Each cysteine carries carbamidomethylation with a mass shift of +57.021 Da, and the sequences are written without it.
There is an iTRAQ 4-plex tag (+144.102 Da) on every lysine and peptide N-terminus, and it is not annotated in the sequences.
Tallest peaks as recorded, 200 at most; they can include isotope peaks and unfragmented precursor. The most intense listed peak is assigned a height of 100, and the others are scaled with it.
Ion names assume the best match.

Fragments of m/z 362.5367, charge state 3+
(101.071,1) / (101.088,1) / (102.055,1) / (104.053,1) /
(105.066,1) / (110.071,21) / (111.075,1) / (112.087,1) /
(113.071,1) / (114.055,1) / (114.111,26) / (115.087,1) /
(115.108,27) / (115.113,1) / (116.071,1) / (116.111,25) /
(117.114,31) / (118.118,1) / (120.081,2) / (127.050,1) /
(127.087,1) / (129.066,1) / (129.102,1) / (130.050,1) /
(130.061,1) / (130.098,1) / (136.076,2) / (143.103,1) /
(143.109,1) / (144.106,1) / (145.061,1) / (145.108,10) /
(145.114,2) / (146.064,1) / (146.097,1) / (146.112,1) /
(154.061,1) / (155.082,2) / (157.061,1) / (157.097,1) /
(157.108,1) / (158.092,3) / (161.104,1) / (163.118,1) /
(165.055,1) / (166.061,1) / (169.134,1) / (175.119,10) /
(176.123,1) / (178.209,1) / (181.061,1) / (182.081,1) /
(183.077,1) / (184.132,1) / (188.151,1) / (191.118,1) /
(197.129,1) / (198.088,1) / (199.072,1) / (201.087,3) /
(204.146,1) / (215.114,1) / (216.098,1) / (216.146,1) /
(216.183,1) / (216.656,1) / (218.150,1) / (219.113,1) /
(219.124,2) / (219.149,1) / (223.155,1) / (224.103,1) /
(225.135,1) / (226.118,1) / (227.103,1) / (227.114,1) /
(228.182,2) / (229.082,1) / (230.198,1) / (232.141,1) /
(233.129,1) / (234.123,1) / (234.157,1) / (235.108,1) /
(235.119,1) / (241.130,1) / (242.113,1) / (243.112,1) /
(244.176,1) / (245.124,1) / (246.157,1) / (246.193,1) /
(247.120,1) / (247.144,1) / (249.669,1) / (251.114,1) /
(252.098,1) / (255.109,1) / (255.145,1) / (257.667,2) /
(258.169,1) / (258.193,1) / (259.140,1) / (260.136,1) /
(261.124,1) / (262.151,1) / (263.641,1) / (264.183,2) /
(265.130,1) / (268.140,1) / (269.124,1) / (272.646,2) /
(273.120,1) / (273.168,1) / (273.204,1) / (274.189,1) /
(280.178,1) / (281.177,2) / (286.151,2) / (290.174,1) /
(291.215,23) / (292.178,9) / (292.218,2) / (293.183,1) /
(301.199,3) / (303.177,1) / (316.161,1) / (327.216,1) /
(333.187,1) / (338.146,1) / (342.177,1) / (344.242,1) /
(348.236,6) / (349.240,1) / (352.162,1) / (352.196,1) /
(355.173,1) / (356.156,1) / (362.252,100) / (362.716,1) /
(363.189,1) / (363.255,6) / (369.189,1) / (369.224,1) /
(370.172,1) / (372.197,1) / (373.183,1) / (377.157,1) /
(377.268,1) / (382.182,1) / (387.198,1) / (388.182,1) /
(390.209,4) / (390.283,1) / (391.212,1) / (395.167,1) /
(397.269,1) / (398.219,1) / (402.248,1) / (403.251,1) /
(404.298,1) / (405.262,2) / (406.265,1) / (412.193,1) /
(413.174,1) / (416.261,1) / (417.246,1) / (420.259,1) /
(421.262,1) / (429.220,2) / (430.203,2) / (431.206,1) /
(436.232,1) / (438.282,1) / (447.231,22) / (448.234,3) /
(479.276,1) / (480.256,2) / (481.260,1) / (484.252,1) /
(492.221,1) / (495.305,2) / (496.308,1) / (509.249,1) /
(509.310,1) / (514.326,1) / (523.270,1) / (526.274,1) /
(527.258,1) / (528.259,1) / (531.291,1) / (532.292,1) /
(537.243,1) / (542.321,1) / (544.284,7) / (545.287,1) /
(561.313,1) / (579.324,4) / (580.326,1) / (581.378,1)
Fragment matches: 175.119 -> y1, 303.177 -> y2, 390.209 -> y3, 447.231 -> y4, 544.284 -> y5, 272.646 -> y5++, 292.178 -> b1, 405.262 -> b2, 542.321 -> b3, 157.108 -> y1-H2O, 158.092 -> y1-NH3, 286.151 -> y2-NH3, 372.197 -> y3-H2O, 373.183 -> y3-NH3, 429.220 -> y4-H2O, 430.203 -> y4-NH3, 215.114 -> y4-H2O++, 526.274 -> y5-H2O, 527.258 -> y5-NH3, 263.641 -> y5-H2O++, 264.183 -> a1, 377.268 -> a2, 514.326 -> a3, 127.050 -> internal GS-H2O, 127.087 -> internal PG-CO, 145.061 -> internal GS, 155.082 -> internal PG, 198.088 -> internal SQ-H2O, 216.098 -> internal SQ, 224.103 -> internal PGS-H2O, 235.119 -> internal HP, 242.113 -> internal PGS, 255.109 -> internal GSQ-H2O, 273.120 -> internal GSQ, 370.172 -> internal PGSQ, 101.071 -> Imm-Q, 110.071 -> Imm-H, 112.087 -> Imm-R-NH3, 120.081 -> Imm-F, 145.108 -> tag ion, 114.111 -> tag reporter, 115.108 -> tag reporter, 115.113 -> tag reporter, 116.111 -> tag reporter, 117.114 -> tag reporter, 111.075 -> Imm-H isotope, 118.118 -> tag reporter isotope, 176.123 -> y1 isotope, 293.183 -> b1 isotope, 391.212 -> y3 isotope, 406.265 -> b2 isotope, 431.206 -> y4-NH3 isotope, 448.234 -> y4 isotope, 528.259 -> y5-NH3 isotope, 545.287 -> y5 isotope
Candidates:
1. FLHPGSQR: 0.99
Mods: only the fixed ones
Elemental formula: C46[13C]3H76N15[15N]O12
Monoisotopic mass: 1084.5900 Da
Precursor mass error: -1.6 ppm
Intensity explained: 51%
Bonds covered: 7 of 7
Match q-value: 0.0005
Neutral mass: 1084.588 Da
Order not fixed by the main ion series: none

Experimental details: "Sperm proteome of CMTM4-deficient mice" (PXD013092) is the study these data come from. The biological material was derived from Mus musculus. Cmtm4 knockout mice made by CRISPR-Cas9 show male infertility. Sperm proteins from pooled knockout and wild-type mice were compared by iTRAQ-labelled quantitative proteomics. Conditions of this sample: material: sperm; itraq mix: Cmtm4 knockout and wild type. Protein digestion was performed with trypsin. Mass spectrometer: Q Exactive.